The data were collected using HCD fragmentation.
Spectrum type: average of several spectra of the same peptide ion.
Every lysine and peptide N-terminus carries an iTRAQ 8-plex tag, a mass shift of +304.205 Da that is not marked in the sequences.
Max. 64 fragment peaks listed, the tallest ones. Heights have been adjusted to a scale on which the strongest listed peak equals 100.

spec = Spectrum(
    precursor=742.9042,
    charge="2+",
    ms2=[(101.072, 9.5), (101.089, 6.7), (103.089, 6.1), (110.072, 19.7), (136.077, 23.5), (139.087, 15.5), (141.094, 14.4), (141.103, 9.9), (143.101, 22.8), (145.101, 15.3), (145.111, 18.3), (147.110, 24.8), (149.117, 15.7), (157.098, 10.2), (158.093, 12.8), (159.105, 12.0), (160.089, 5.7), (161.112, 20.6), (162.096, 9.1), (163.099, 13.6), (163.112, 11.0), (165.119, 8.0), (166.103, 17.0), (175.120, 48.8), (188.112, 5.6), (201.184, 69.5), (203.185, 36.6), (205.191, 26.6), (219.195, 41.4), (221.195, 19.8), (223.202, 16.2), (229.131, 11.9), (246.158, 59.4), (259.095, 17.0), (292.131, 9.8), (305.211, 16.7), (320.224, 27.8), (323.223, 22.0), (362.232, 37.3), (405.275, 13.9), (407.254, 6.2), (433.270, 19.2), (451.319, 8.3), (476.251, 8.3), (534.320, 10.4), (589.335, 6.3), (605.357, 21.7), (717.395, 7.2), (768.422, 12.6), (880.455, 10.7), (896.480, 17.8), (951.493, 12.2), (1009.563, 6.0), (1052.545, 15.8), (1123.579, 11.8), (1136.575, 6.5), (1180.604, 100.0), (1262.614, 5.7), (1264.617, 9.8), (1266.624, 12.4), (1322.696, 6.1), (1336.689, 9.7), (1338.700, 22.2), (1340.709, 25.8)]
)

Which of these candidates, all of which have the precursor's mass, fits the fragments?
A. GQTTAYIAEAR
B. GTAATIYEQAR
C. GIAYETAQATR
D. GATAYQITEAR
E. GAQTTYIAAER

Answer: D
Match counts for b and y ions: 4 for A, 9 for B, 3 for C, 16 for D and 5 for E.

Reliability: 99%
Ions assigned: Q immonium (101.072); Y immonium (136.077); y1-17 (158.093); y1 (175.120); y2-17 (229.131); y2 (246.158); intact tag (305.211); b1 (362.232); a2 (405.275); b2 (433.270); y4 (476.251); b3 (534.320); y5 (589.335); b4 (605.357); y6 (717.395); b5 (768.422); y7 (880.455); b6 (896.480); y8 (951.493); b7 (1009.563); y9 (1052.545); y10 (1123.579)